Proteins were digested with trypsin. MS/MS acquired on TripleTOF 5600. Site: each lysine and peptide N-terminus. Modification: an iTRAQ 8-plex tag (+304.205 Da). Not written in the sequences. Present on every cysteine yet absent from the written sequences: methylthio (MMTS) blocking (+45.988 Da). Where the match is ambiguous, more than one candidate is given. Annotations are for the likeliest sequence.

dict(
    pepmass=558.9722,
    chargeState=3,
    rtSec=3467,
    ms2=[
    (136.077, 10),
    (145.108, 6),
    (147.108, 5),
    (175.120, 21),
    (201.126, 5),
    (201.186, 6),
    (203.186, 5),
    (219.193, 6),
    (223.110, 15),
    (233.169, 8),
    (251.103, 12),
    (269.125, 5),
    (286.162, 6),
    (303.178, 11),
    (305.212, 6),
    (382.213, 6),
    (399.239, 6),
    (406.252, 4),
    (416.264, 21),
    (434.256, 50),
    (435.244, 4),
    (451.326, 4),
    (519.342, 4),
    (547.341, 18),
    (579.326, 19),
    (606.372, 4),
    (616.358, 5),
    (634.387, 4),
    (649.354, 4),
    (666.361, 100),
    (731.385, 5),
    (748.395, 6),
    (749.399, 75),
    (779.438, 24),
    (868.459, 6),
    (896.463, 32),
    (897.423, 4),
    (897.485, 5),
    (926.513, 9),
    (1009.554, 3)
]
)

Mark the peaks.
y1	175.12
y2	303.18
y3	416.26
y4	579.33
y5	666.36
y6	779.44
y7	926.51
b1	434.26
b2	547.34
b4	749.40
b5	896.46
b6	1009.55
y3-NH3	399.24
b3-H2O	616.36
b4-H2O	731.39
a2	519.34
a3	606.37
int SY-CO	223.11
int SY	251.10
Imm-Y	136.08
cleaved tag	305.21

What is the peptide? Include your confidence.
ELSDFISYLQR
Estimated confidence: 99%
Other candidates: -